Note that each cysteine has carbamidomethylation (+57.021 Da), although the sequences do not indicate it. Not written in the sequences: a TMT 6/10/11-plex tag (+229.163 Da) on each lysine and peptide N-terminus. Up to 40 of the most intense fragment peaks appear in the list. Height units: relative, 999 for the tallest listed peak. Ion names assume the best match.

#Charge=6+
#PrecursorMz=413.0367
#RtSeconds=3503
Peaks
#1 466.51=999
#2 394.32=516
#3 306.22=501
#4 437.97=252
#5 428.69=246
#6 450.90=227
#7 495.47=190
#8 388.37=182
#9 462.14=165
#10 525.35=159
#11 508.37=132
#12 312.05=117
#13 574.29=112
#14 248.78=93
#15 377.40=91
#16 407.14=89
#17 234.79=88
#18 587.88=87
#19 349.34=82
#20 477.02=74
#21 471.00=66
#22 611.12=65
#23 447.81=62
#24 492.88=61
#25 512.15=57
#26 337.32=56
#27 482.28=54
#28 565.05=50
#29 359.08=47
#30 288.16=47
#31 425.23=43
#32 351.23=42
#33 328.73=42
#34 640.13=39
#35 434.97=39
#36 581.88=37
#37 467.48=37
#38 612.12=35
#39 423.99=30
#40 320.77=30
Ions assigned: 288.16 is y2+, 425.23 is y3+, 512.15 is y4+, 377.40 is y6++, 450.90 is y7++, 508.37 is y8++, 581.88 is y9++, 359.08 is b1+, 248.78 is b2++, 306.22 is b3++, 587.88 is b7++, 525.35 is b10+++
Best candidate: EHDYRDEHFDFIQSHIR, probability 0.99
Formula: C107[13C]4H158N31[15N]O33
Monoisotopic mass: 2472.1774 Da
Mass error: -0.3 ppm
Explained intensity: 28%
Backbone bonds with an ion: 11 of 16
Protein: Cytoplasmic dynein 1 light intermediate chain 1 (Dync1li1, Q8R1Q8)
Observed mass: 2472.177 Da

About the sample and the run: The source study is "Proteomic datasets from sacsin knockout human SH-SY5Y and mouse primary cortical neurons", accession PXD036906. Taxonomy: Mus musculus. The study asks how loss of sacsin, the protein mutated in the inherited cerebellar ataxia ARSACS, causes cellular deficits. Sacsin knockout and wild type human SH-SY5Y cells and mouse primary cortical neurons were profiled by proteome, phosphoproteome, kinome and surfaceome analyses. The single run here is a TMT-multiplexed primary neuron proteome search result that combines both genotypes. The proteins had been digested by trypsin. Fragmentation was done with CID. MS2 resolution: low (0.5 m/z tolerance).